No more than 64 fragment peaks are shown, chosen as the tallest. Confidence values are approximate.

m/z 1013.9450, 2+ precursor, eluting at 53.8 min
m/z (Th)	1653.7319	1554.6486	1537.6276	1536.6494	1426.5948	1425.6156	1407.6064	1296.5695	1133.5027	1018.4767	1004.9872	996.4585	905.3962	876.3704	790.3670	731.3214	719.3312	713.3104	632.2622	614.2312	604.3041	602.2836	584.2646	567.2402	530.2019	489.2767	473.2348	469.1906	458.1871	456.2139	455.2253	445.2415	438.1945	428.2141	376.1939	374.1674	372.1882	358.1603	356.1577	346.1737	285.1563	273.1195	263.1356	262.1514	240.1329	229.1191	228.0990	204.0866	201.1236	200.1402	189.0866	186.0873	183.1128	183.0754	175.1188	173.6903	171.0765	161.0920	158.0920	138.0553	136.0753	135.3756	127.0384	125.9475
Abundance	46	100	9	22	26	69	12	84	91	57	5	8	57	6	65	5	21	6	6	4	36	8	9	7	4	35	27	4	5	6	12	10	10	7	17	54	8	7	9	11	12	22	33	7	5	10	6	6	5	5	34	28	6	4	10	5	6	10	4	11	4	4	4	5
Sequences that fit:
1) TSGQVEEYDLDADDINSR	almost certain, 99%
Modified residues: none
Calculated mass: 2025.8763 Da
Backbone bonds with an ion: 15 of 17
Protein match: Aquaporin-1 (AQP1, P29972)
Precursor neutral mass: 2025.875 Da
Residues whose order the peaks leave open: T1-S2, G3-Q4
Annotation: 1554.6486 = y13, 1133.5027 = y10, 1296.5695 = y11, 1425.6156 = y12, 790.3670 = y7, 1018.4767 = y9, 905.3962 = y8, 374.1674 = b4, 1653.7319 = y14, 604.3041 = y5, 489.2767 = y4, 189.0866 = b2, 186.0873 = internal GQ, 473.2348 = b5, 1536.6494 = y13-H2O, 273.1195 = internal SGQ, 719.3312 = y6, 376.1939 = y3, 1407.6064 = y12-H2O, 285.1563 = internal GQV, 455.2253 = b5-H2O, 346.1737 = a4, 175.1188 = y1, 445.2415 = a5, 161.0920 = a2, 229.1191 = internal VE, 584.2646 = b6-H2O, 356.1577 = b4-H2O, 1537.6276 = y13-NH3, 602.2836 = b6, 372.1882 = internal SGQV, 262.1514 = y2, 358.1603 = internal VEE, 876.3704 = b8-H2O, 171.0765 = b2-H2O, 713.3104 = y12++, 228.0990 = b3-H2O, 456.2139 = b5-NH3, 731.3214 = b7, 201.1236 = internal VE-CO, 458.1871 = internal DDIN, 136.0753 = imm. Y, 158.0920 = y1-NH3

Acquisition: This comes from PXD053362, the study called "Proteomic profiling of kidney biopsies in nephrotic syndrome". The sample material stems from Homo sapiens. The sample: material: laser-microdissected kidney biopsy tissue (FFPE); clinical group: idiopathic nephrotic syndrome. The protein sample was treated with trypsin for digestion. Instrument and fragmentation method: Orbitrap Exploris 480, HCD.